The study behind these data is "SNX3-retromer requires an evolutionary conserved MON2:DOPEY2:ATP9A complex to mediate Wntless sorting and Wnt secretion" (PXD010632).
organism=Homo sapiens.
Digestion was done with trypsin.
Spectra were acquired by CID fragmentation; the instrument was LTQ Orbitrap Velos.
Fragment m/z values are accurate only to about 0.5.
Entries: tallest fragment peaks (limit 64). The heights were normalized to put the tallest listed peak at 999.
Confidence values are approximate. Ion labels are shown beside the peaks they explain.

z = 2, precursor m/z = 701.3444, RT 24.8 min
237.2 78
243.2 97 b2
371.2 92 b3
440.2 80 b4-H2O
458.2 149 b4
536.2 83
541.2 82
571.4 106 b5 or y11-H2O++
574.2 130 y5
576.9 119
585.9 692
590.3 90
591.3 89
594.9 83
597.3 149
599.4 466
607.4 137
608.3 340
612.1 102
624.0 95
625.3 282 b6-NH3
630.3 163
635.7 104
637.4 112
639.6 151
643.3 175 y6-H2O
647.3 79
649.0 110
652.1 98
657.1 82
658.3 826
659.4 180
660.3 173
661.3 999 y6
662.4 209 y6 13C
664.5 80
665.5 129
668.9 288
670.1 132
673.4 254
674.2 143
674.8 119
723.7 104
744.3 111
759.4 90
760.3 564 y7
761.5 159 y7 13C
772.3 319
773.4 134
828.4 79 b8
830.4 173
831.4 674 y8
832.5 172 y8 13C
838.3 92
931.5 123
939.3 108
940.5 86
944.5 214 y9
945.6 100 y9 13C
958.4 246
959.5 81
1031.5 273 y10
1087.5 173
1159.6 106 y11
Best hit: NQQSLAVSNM[Oxidation]GAR[Label:13C(6)15N(4)] (confidence 99%)
Modifications: oxidation on M10 and a heavy SILAC label on R13
Formula: C48[13C]6H94N16[15N]4O21S
Precursor error: +2.6 ppm
Share of listed intensity explained: 38%
Backbone bonds with an ion: 7 of 12
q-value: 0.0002
Observed mass: 1400.674 Da
Order not fixed by the main ion series: N1-Q2, N9-R13